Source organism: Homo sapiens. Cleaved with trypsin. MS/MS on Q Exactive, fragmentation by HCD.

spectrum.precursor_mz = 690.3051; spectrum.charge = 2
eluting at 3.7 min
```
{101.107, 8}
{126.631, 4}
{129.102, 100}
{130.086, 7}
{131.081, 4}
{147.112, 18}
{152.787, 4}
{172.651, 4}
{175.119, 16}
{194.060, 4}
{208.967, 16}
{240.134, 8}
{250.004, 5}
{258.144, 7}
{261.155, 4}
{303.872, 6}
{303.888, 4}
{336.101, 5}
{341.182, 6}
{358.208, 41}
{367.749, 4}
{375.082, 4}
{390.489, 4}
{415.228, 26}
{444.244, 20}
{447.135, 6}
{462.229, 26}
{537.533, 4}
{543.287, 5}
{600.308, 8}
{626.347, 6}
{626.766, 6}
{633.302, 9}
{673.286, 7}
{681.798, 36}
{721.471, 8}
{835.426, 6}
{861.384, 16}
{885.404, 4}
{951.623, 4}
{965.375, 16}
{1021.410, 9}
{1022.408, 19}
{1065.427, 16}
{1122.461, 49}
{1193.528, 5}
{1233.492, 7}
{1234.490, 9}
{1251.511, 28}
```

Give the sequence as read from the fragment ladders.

The precursor appears at m/z 690.3051 with charge 2+; its neutral mass is 1378.596 Da.

y series, reading in from the C-terminus, initial value water plus a proton (19.018):
y1 147.112: +128.094 = K
y2 261.155: +114.043 = N
y3 358.208: +97.053 = P
y4 415.228: +57.020 = G
y5 543.287: +128.059 = Q
y6 600.308: +57.021 = G
y8 861.384: +261.076 = a gap consistent with C(+57.02) + T, or M(+15.99) + N
y9 1021.410: +160.026 = C(+57.02)
y10 1122.461: +101.051 = T
y11 1251.511: +129.050 = E
Final y -> MH+: 128.09 = K

Starting from a proton (1.007), the b series reads from the N-terminus:
b2 258.144: +257.137 = a gap consistent with E + K, or R + T
b? 965.375: +707.231 = unidentified residues
b? 1022.408: +57.033 = G
b? 1233.492: +211.084 = a gap consistent with N + P
Remainder from the last b ion to MH+ minus water: 128.10 = K

What the steps support is KETC(+57.02)(261.076 Da)GQGPNK; they leave the rest open.

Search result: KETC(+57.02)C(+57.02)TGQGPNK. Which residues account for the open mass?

261.076 = C(+57.02)T (calculated 261.078)
Its calculated mass is 1378.597 Da, and the precursor gives 1378.596.

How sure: firm
Identified fragments: {"101.107": "a1", "129.102": "y1-H2O", "130.086": "y1-NH3", "147.112": "y1", "240.134": "b2-H2O", "258.144": "b2", "261.155": "y2", "341.182": "b3-H2O", "358.208": "y3", "415.228": "y4", "543.287": "y5", "600.308": "y6", "681.798": "prec-NH3²⁺", "861.384": "y8", "965.375": "b8", "1021.410": "y9", "1022.408": "b9", "1122.461": "y10", "1233.492": "b11", "1234.490": "y11-NH3", "1251.511": "y11"}